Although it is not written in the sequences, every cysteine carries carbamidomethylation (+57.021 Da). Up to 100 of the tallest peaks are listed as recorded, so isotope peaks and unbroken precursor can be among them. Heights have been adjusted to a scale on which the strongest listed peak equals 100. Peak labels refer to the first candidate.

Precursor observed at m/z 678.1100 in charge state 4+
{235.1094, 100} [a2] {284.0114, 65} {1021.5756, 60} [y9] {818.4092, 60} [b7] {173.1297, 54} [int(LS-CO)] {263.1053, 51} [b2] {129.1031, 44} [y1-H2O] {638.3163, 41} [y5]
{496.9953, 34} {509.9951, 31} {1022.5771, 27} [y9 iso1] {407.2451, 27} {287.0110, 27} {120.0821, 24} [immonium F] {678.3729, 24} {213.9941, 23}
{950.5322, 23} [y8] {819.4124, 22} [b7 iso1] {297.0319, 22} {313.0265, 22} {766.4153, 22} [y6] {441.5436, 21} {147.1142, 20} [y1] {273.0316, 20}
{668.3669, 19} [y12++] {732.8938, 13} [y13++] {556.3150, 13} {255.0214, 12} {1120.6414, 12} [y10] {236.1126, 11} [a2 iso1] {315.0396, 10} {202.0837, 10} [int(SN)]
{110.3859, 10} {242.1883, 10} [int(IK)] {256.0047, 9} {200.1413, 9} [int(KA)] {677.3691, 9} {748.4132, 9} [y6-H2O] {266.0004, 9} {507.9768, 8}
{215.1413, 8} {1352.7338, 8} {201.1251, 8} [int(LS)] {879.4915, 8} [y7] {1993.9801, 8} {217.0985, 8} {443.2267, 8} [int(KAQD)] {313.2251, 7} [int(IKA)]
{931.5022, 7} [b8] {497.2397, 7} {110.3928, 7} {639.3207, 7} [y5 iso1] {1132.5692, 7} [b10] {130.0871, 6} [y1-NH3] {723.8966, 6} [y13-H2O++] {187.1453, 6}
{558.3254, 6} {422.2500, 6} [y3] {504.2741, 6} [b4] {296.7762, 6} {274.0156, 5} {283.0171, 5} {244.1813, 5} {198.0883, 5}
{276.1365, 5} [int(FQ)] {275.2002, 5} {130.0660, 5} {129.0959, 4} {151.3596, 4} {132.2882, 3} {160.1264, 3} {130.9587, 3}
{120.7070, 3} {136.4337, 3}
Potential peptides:
* DFIKAQDLSNLENTVAALKSEFQK (99%)
Elemental formula: C120H193N31O40
Monoisotopic mass: 2708.4021 Da
Precursor mass error: +3.2 ppm
Explained intensity: 58%
Protein match: Leucine zipper transcription factor-like protein 1 (LZTFL1, Q9NQ48)
Location: 201-224
Organism: Homo sapiens

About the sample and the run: This one is from Homo sapiens. Digestion protease: trypsin. How were the ions fragmented? By HCD.